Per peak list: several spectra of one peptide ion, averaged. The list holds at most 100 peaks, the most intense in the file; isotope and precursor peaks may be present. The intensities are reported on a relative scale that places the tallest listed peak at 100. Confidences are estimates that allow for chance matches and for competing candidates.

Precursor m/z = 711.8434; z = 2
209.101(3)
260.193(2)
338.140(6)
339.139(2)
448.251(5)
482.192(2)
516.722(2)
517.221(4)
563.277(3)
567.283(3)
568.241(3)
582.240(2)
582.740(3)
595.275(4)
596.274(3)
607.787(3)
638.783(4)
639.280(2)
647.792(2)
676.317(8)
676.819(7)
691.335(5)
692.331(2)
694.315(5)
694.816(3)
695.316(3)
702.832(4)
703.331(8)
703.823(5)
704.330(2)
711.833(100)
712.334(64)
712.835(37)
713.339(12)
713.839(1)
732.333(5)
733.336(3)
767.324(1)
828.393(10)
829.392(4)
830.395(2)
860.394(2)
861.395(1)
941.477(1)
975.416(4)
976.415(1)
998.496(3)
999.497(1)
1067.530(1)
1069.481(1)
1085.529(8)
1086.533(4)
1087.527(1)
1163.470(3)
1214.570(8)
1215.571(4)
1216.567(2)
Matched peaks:
mz,ion
209.101,b2
260.193,y2
338.140,b3
339.139,b3 13C
448.251,y4
482.192,b5
516.722,b10(2+)
563.277,y5
567.283,a6
582.240,b11(2+)
595.275,b6
596.274,b6 13C
607.787,y11(2+)
638.783,b12(2+)
639.280,b12(2+) 13C
676.317,y12(2+)
676.819,y12(2+) 13C
691.335,y6
692.331,y6 13C
702.832,precursor-18(2+)
704.330,a7
711.833,precursor(2+)
712.334,precursor(2+) 13C
712.835,precursor(2+) 13C2
713.339,precursor(2+) 13C3
732.333,b7
733.336,b7 13C
828.393,y7
829.392,y7 13C
830.395,y7 13C2
860.394,b8
861.395,b8 13C
941.477,y8
975.416,b9
976.415,b9 13C
998.496,y9
999.497,y9 13C
1085.529,y10
1086.533,y10 13C
1087.527,y10 13C2
1163.470,b11
1214.570,y11
1215.571,y11 13C
1216.567,y11 13C2
Ranked matches:
* AHESGIHQDGMLK	99%
Modified residues: none
Chemical formula: C59H95N19O20S
Share of listed intensity explained: 90%

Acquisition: Sample from Zea mays. The fragmentation method was CID.